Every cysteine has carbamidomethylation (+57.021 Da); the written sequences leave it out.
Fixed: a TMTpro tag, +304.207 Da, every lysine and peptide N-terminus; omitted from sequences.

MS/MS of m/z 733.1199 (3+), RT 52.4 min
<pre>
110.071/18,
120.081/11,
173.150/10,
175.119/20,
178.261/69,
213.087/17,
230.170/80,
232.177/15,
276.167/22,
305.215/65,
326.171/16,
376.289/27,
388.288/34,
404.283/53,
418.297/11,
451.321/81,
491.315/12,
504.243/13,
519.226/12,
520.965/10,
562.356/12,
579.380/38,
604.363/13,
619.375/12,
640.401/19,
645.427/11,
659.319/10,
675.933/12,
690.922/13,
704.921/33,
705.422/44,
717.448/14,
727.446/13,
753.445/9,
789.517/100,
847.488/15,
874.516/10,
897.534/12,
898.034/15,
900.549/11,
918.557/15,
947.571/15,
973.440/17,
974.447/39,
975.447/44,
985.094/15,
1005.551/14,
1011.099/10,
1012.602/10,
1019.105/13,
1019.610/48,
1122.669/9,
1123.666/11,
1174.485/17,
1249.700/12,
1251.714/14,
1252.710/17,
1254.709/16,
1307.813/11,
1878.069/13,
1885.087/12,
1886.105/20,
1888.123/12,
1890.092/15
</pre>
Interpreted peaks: 451.321: y1 +K; 579.380: y2 +Q; 789.517: y4 +PL; 918.557: y5 +E; 675.933: y6(2+) +K; 897.534: y10(2+); 404.283: b1 +V; 491.315: b2 +S; 619.375: b3 +Q; 847.488: b5 +DL; 640.401: b6(2+) +K; 704.921: b7(2+) +E; 753.445: b8(2+) +P; 562.356: y2-NH3; 900.549: y5-H2O; 376.289: a1; 727.446: parent-NH3(3+); 305.215: tag ion; 705.422: b7(2+) isotope; 898.034: y10(2+) isotope
Candidate peptides: {"VSQDLKEPLQK": 0.99}
Formula: C80[13C]21H172N18[15N]6O28
Calculated monoisotopic mass: 2196.3300 Da
Precursor error: +3.6 ppm
Matched intensity: 42%
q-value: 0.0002
From protein: Bcl-2-like protein 13 (Bcl2l13, P59017)
Location: 108-118
Observed mass: 2196.338 Da

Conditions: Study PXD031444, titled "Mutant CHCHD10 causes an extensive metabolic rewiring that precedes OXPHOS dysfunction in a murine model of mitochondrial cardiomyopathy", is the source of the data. The sample was sourced from Mus musculus. Cleaved with trypsin. For these measurements the instrument was Orbitrap Fusion Lumos and fragmentation was done by HCD.